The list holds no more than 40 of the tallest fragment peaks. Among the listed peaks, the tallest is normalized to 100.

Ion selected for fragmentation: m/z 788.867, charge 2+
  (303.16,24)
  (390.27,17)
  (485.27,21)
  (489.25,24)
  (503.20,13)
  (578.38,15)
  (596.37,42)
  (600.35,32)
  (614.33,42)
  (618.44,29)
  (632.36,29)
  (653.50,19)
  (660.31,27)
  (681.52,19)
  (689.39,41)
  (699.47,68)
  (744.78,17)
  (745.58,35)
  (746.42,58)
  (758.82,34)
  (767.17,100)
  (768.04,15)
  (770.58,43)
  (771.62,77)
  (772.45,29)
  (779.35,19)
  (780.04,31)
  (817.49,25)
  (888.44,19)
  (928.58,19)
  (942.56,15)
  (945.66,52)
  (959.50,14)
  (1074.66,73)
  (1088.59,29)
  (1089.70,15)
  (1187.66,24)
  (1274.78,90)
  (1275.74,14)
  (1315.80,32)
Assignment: [+57.0215]-NMSIEQQAEQVDK, 75%
Peaks accounted for: 303.16 b2 | 390.27 b3 | 485.27 b4-H2O | 489.25 y4 | 503.20 b4 | 614.33 b5-H2O | 618.44 y5 | 632.36 b5 | 689.39 y6 | 780.04 prec-H2O²⁺ | 817.49 y7 | 888.44 b7 | 928.58 y8-NH3 | 942.56 b8-NH3 | 945.66 y8 | 959.50 b8 | 1074.66 y9 | 1088.59 b9 | 1089.70 b9 iso1 | 1187.66 y10 | 1274.78 y11 | 1275.74 y11 iso1 | 1315.80 b11

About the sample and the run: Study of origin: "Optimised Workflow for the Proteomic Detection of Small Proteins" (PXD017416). The specimen is from Bacillus subtilis subsp. subtilis str. 168. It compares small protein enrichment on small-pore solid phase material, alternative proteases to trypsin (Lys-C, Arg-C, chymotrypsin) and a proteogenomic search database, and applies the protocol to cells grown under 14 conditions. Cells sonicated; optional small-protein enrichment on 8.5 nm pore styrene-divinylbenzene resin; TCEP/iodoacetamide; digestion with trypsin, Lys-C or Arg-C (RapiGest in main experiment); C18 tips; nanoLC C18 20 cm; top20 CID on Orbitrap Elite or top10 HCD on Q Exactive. Cleaved with trypsin. Fragmentation = CID. Low-resolution MS/MS; allow 0.5 m/z on fragment masses.